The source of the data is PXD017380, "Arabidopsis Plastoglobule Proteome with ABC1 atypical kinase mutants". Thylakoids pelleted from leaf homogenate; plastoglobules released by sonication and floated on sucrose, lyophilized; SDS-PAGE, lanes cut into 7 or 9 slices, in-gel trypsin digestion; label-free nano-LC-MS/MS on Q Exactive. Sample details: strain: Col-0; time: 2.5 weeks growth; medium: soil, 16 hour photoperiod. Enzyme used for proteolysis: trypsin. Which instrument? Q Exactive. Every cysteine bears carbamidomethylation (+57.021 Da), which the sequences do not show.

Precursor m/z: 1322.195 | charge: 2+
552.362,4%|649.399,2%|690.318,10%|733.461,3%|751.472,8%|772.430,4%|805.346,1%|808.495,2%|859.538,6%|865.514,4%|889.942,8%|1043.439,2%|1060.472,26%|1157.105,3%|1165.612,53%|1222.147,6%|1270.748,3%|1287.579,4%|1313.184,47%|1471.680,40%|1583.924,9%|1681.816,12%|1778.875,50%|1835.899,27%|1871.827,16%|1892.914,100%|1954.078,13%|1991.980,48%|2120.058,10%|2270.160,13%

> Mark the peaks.
690.32,y6
805.35,y7 +D
1060.47,y10 +PGT
1287.58,y13 +GGL
1471.68,y15 +PS
1681.82,y17 +PL
1778.88,y18 +P
889.94,y18++
1835.90,y19 +G
1892.91,y20 +G
1991.98,y21 +V
2120.06,y22 +K
1165.61,y24++ +PI
1222.15,y25++ +I
751.47,b7
808.50,b8 +G
865.51,b9 +G
1583.92,b17
1954.08,b21
2270.16,b24 +NSD
1043.44,y10-NH3
1157.11,y24-NH3++
733.46,b7-H2O
1313.18,prec-H2O++

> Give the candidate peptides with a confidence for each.
#1 EAIPIKVGGPPLPSGGLPGTDNSDQAR (near certain, 99%)

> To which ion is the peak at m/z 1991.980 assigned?
m/z 1991.980 represents y21, namely the last 21 residues (VGGPPLPSGGLPGTDNSDQAR), charge 1+.